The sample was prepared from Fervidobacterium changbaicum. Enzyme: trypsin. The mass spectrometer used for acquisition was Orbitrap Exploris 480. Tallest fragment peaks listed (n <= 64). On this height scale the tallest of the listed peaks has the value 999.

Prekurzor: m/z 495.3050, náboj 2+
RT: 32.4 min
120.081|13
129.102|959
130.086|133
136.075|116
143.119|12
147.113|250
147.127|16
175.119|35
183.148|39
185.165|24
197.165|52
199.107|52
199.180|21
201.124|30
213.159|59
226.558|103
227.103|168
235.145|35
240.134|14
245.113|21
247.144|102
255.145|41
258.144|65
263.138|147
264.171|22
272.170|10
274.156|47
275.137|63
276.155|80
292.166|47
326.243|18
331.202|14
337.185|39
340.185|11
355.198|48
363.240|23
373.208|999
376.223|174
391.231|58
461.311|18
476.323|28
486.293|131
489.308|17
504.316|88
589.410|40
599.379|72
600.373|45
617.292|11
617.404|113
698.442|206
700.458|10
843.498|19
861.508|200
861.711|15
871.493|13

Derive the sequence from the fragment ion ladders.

The precursor sits at m/z 495.3050 with charge 2+, so the neutral mass is 988.595 Da.

Beginning at water plus a proton (19.018), read the y ions from the C-terminus:
y1 147.113: +128.095 = K
y2 276.155: +129.042 = E
y3 373.208: +97.053 = P
y4 486.293: +113.085 = L/I
y5 599.379: +113.086 = L/I
y6 698.442: +99.063 = V
y7 861.508: +163.066 = Y
MH+ exceeds the last y ion by 128.09, corresponding to K

b series read N-terminus first; origin at a proton (1.007):
b2 292.166: +291.159 = a gap that could be K + Y
b3 391.231: +99.065 = V
b4 504.316: +113.085 = L/I
b5 617.404: +113.088 = L/I
b7 843.498: +226.094 = a gap that could be E + P
From the last b ion to the whole peptide (MH+ - H2O): 128.09 = K

The peptide comes out as KYVIIPEK, calculated mass 988.596 Da. The steps do not tell L from I, so the letters chosen there are not shown by the ladders.

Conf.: secure, 99%
Peak labels:
  147.113 y1
  276.155 y2
  373.208 y3
  486.293 y4
  599.379 y5
  698.442 y6
  861.508 y7
  292.166 b2
  391.231 b3
  504.316 b4
  617.404 b5
  843.498 b7
  129.102 y1-H2O
  130.086 y1-NH3
  258.144 y2-H2O
  355.198 y3-H2O
  274.156 b2-H2O
  275.137 b2-NH3
  600.373 b5-NH3
  264.171 a2
  363.240 a3
  476.323 a4
  589.410 a5
  185.165 VI-CO internal
  199.107 PE-CO internal
  213.159 VI internal
  227.103 PE internal
  235.145 YV-CO internal
  263.138 YV internal
  326.243 VII internal
  340.185 IPE internal
  376.223 YVI internal
  489.308 YVII internal
  136.075 Imm-Y